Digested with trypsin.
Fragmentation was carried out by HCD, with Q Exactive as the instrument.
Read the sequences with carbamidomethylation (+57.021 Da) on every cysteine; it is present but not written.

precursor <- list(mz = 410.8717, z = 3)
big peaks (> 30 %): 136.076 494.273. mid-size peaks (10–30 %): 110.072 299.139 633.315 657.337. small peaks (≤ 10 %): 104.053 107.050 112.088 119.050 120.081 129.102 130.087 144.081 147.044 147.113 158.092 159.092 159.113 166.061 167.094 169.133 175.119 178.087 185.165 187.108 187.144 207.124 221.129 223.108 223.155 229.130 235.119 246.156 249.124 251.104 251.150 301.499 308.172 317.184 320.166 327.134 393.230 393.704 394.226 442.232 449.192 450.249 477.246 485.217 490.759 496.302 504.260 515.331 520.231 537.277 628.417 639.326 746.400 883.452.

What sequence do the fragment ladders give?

Precursor: m/z 410.8717; charge: 3+; neutral mass: 1229.593 Da.

y series, C-terminal residue first, counted from water plus a proton (19.018):
y1 175.119: +156.101 = R
y3 449.192: +274.073 = possibly C(+57.02) + N (order not shown)
y4 520.231: +71.039 = A
y5 633.315: +113.084 = L/I
y6 746.400: +113.085 = L/I
y7 883.452: +137.052 = H
Mass difference, last y ion to MH+: 347.15 = a stretch that the mass alone does not identify

Start at 1.007 (a proton) and follow the b series from the N-terminus:
b2 251.104: +250.097 = possibly S + Y (order not shown)
b4 485.217: +234.113 = possibly A + Y, or F + S, or H + P (order not shown)

Given the precursor mass, the b ion at 251.104 and the y ion at 883.452 break bonds that are 97.05 apart: P

Sequence with mass gaps: (250.097 Da)PHLLA(274.073 Da)R. I and L are not distinguished.

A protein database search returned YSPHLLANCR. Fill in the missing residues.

Gap 250.097 -> YS (250.095)
Gap 274.073 -> NC[Carbamidomethyl] (274.074)
Calculated mass 1229.598 Da; observed 1229.593 Da.

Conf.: secure
Identified fragments: 110.072 H immonium, 112.088 R-NH3 immonium, 136.076 Y immonium, 158.092 y1-NH3, 175.119 y1, 207.124 int(PH-CO), 223.108 a2, 223.155 int(HL-CO), 235.119 int(PH), 251.104 b2, 251.150 int(HL), 442.232 y7++, 449.192 y3, 485.217 b4, 490.759 y8++, 520.231 y4, 633.315 y5, 746.400 y6, 883.452 y7